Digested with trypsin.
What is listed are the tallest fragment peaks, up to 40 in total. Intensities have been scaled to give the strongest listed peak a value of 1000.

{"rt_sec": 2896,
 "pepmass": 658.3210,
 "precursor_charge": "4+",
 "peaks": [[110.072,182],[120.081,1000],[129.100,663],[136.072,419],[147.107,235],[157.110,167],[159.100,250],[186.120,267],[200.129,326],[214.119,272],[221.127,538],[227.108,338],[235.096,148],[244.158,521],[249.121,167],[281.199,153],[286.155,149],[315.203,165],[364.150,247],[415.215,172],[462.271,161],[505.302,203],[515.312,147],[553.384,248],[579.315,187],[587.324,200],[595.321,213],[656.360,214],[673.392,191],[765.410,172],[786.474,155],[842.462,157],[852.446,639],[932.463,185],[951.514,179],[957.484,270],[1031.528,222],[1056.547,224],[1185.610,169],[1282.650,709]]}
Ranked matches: {"SM[Oxidation]KPM[Oxidation]SVDGVNVAPEVDSVLQHMK": "90%"}
Mass error: -0.0 ppm
Explained intensity: 19%
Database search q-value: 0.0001
Residues whose order the peaks leave open: S1-A13, S18-V19, L20-Q21, H22-K24
Annotated peaks:
mz,ion
110.072,immonium H
415.215,y3
656.360,y5
842.462,y7
957.484,y8
1056.547,y9
1185.610,y10
1282.650,y11